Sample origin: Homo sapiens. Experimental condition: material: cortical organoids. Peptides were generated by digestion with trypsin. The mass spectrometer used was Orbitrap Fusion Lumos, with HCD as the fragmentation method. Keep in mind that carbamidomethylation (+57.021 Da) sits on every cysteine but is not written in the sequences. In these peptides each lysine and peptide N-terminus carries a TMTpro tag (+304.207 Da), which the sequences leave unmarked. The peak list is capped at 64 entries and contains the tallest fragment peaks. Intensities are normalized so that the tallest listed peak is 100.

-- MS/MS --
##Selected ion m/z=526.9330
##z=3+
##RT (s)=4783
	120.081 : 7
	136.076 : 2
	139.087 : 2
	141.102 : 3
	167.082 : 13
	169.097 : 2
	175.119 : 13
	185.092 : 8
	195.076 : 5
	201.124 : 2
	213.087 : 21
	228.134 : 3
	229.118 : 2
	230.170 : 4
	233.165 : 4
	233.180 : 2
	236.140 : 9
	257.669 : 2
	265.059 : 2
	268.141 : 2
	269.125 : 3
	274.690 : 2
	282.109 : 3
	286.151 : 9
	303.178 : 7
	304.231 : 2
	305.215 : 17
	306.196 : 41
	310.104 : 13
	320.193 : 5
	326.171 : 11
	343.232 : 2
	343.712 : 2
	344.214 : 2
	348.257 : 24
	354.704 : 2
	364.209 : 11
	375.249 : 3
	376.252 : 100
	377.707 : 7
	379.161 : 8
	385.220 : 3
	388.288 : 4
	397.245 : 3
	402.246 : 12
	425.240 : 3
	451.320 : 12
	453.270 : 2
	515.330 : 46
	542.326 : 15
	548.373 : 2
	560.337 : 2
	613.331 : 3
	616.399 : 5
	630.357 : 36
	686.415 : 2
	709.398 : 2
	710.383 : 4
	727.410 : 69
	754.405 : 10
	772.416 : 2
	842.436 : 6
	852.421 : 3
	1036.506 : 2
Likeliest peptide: APS[+79.9663]PDPDLVQR
Confidence: confident
Not ruled out: none in contention
Mods: phosphorylation on S3
Formula: C59[13C]7H109N16[15N]2O24P
Calculated monoisotopic mass: 1577.7775 Da
Precursor mass error: -0.2 ppm
Explained intensity: 69%
Bond coverage: 8 of 10
Protein match: Autism susceptibility gene 2 protein (AUTS2, Q8WXX7)
Species: Homo sapiens
Order taken from the database: P2-P4
Assignments:
376.252	b1
727.410	y6
515.330	y4
630.357	y5
348.257	a1
213.087	int PD
305.215	whole tag
542.326	b3-H3PO4
175.119	y1
402.246	y3
364.209	y6^2
326.171	int PDL
754.405	b5-H3PO4
286.151	y2-NH3
185.092	int PD-CO
303.178	y2
842.436	y7
710.383	y6-NH3
228.134	int VQ
613.331	y5-NH3
385.220	y3-NH3
425.240	int PDLV
709.398	y6-H2O
201.124	int DL-CO
265.059	int PS[+79.9663]
229.118	int DL